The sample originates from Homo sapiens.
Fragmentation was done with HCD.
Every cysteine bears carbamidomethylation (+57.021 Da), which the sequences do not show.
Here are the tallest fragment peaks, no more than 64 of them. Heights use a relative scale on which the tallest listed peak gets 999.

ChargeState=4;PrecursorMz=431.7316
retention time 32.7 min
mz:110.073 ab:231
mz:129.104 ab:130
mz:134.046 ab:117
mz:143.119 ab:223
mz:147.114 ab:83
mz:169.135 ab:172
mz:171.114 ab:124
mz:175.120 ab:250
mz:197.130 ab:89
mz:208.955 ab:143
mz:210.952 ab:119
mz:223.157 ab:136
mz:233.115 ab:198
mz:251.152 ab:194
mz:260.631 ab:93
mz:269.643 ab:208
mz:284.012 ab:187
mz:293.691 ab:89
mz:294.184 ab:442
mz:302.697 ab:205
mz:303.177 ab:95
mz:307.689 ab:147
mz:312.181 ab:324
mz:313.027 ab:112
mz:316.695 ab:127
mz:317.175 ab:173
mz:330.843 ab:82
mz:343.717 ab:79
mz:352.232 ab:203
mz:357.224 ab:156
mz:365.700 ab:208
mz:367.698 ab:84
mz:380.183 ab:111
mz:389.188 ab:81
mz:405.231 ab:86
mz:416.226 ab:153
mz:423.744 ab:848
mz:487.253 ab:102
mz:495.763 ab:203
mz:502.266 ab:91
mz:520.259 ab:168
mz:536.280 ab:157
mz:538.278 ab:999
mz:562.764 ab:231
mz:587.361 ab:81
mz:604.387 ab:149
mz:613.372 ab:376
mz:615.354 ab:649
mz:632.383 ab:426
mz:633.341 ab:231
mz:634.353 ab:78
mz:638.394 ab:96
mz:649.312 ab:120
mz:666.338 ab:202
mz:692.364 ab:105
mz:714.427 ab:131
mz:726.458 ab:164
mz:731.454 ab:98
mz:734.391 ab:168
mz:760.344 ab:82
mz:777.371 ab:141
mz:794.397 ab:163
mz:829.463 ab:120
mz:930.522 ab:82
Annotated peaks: 175.120 is y1 +R | 312.181 is y2 +H | 538.278 is y4 +PE | 269.643 is y4^2 | 666.338 is y5 +Q | 794.397 is y6 +Q | 495.763 is y8^2 +PV | 330.843 is y8^3 | 734.391 is b7 | 367.698 is b7^2 | 416.226 is b8^2 +P | 649.312 is y5-17 | 777.371 is y6-17 | 389.188 is y6-17^2 | 487.253 is y8-17^2 | 633.341 is b12-18^2 | 171.114 is a2 | 520.259 is PGVHE internal | 110.073 is H immonium
Putative IDs:
  TPGVHELPVQQPEHR (0.99)
Modified residues: none | Molecular formula: C75H118N24O23 | Mass error: +9.9 ppm | Intensity explained: 33% | Bonds covered: 7 of 14 | Protein match: Protein delta homolog 1 (DLK1, P80370) | Taxon: Homo sapiens | Neutral mass: 1722.897 Da | Order not fixed by the main ion series: T1-L7, P12-E13